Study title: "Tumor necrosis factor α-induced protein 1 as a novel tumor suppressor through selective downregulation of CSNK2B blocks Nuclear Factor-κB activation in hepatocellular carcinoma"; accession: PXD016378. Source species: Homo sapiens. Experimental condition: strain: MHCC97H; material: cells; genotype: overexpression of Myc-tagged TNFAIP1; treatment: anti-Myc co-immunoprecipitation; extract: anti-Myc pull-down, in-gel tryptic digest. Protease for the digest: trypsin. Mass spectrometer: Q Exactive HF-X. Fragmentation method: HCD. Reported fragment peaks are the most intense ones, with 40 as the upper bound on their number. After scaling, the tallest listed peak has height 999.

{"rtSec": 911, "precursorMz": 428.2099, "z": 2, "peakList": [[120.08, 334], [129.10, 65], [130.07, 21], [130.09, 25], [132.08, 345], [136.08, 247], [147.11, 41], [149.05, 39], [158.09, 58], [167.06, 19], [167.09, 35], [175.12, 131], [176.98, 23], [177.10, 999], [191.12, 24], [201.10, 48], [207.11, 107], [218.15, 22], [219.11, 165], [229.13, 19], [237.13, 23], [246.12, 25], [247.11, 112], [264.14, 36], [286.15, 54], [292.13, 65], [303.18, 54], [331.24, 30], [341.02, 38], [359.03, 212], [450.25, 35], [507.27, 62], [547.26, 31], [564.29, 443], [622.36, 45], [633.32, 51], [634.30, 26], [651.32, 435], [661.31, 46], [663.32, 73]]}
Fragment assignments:
177.10 a1
564.29 y6
651.32 y7
120.08 imm. F
175.12 y1
292.13 b2
507.27 y5
158.09 y1-NH3
303.18 y3
286.15 y3-NH3
633.32 y7-H2O
264.14 a2
450.25 y4
547.26 y6-NH3
229.13 y2-NH3
Sequence: [+57.0215]-FSGGFGAR 0.85
Mods: carbamidomethylation on the N-terminus
Theoretical neutral mass: 854.4035 Da
Error: +2.0 ppm
Matched intensity: 60%
Bond coverage: 6 of 7
Measured neutral mass: 854.405 Da
Stretches of unproven order: G6-A7